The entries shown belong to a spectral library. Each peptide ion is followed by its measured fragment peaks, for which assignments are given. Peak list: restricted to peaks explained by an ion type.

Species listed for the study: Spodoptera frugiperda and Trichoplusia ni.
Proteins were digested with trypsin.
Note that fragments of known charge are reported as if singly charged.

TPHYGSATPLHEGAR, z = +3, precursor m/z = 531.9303
136.076 = 245 Imm-Y | 171.112 = 663 a2 | 175.120 = 919 y1 | 181.095 = 124 b2-H2O |
199.108 = 191 b2 | 235.119 = 638 int(PH) | 273.134 = 1498 int(HY-CO) | 301.130 = 1584 int(HY) |
303.178 = 1715 y3 | 318.156 = 627 b3-H2O | 336.167 = 642 b3 | 341.684 = 247 y6 2+ |
399.181 = 183 b8-H2O 2+ | 414.208 = 205 y4-H2O | 432.220 = 3123 y4 | 440.738 = 524 y8 2+ |
539.273 = 506 y11-H2O 2+ | 569.280 = 8961 y5 | 621.308 = 188 y12-NH3 2+ | 682.366 = 1696 y6 |
696.309 = 677 b7-H2O | 714.327 = 261 b7 | 779.419 = 10000 y7 | 797.362 = 1031 b8-H2O |
815.369 = 816 b8 | 880.460 = 237 y8 | 951.496 = 233 y9 | 1025.504 = 264 b10 |
1095.556 = 2469 y11 | 1258.615 = 2046 y12 | 1377.669 = 870 y13-H2O | 1395.680 = 8353 y13 |
1492.744 = 539 y14
Confidence in the match: near certain, 99%

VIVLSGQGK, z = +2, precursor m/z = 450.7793
129.102 = 4692 y1-H2O | 147.113 = 956 y1 | 185.165 = 9556 a2 | 204.135 = 915 y2 |
213.160 = 4067 b2 | 476.246 = 3806 y5 | 589.333 = 4973 y6 | 688.400 = 10000 y7
Confidence in the match: near certain, 98%

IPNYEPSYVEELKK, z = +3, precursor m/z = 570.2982
129.102 = 4114 y1-H2O | 136.076 = 10000 Imm-Y | 147.113 = 1974 y1 | 167.082 = 839 int(PS-H2O) |
185.092 = 1636 int(PS) | 212.103 = 3311 int(PN) | 229.119 = 787 int(VE) | 242.186 = 981 int(LK) |
250.118 = 695 int(NY-CO) | 275.208 = 1677 y2 | 278.113 = 778 int(NY) | 358.162 = 620 int(VEE) |
375.167 = 924 int(PNY) | 388.294 = 972 y3 | 407.156 = 1689 int(NYE) | 454.760 = 693 y7 2+ |
504.209 = 5679 int(PNYE) | 517.335 = 2251 y4 | 546.799 = 1868 y9 2+ | 617.292 = 4441 b5 |
628.367 = 885 y5-H2O | 646.377 = 9136 y5 | 688.297 = 2419 int(PNYEPS) | 745.447 = 8564 y6 |
749.875 = 777 y12 2+ | 783.364 = 2781 b7-H2O | 798.409 = 979 y13 2+ | 801.376 = 3521 b7 |
908.517 = 3879 y7 | 964.449 = 1991 b8 | 995.547 = 1931 y8 | 1092.593 = 9463 y9 |
1221.637 = 602 y10 | 1595.800 = 5024 y13
Confidence in the match: near certain, 99%

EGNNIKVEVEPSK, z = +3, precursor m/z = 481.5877
129.102 = 3101 y1-H2O | 130.086 = 386 y1-NH3 | 147.113 = 1177 y1 | 157.097 = 283 y3-H2O 2+ |
169.061 = 1304 b2-H2O | 172.072 = 239 int(GN) | 185.092 = 385 int(PS) | 201.124 = 641 int(VE-CO) |
211.108 = 245 int(VE-H2O) | 216.135 = 459 y2-H2O | 229.093 = 380 int(NN) | 229.119 = 858 int(VE) |
234.145 = 1727 y2 | 242.186 = 354 int(IK) | 283.104 = 1627 b3-H2O | 313.187 = 797 y3-H2O |
331.198 = 10000 y3 | 357.212 = 374 int(KVE) | 397.147 = 1962 b4-H2O | 442.230 = 3020 y4-H2O |
449.256 = 252 y8-H2O 2+ | 456.280 = 322 int(KVEV) | 460.241 = 1755 y4 | 510.230 = 3438 b5-H2O |
559.310 = 3059 y5 | 563.314 = 294 y10-NH3 2+ | 638.323 = 381 b6-H2O | 670.341 = 2010 y6-H2O |
688.352 = 4363 y6 | 737.394 = 2018 b7-H2O | 787.420 = 4595 y7 | 866.440 = 1990 b8-H2O |
898.491 = 631 y8-NH3 | 915.517 = 4211 y8 | 965.504 = 347 b9-H2O | 1028.601 = 913 y9 |
1142.645 = 1014 y10 | 1239.657 = 298 y11-NH3 | 1256.694 = 495 y11 | 1295.688 = 241 y12-H2O |
1313.708 = 1218 y12
Confidence in the match: near certain, 99%

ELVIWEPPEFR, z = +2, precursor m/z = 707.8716
159.092 = 441 Imm-W | 175.119 = 406 y1 | 185.165 = 363 int(LV-CO) | 199.108 = 260 int(EP-CO) |
213.159 = 220 int(LV) | 215.139 = 1752 a2 | 225.124 = 472 b2-H2O | 227.103 = 342 int(EP) |
243.134 = 3560 b2 | 272.175 = 117 int(IW-CO) | 300.172 = 432 int(IW) | 316.131 = 375 int(WE) |
322.187 = 806 y2 | 324.193 = 572 b3-H2O | 342.202 = 2273 b3 | 429.215 = 327 int(IWE) |
437.279 = 207 b4-H2O | 455.286 = 196 b4 | 548.279 = 260 y4 | 623.356 = 202 b5-H2O |
628.309 = 892 y5-NH3 | 641.371 = 105 b5 | 645.336 = 10000 y5 | 756.370 = 359 y6-H2O |
757.354 = 149 y6-NH3 | 774.380 = 2443 y6 | 960.458 = 7158 y7 | 1073.543 = 4185 y8 |
1172.610 = 903 y9
Confidence in the match: near certain, 99%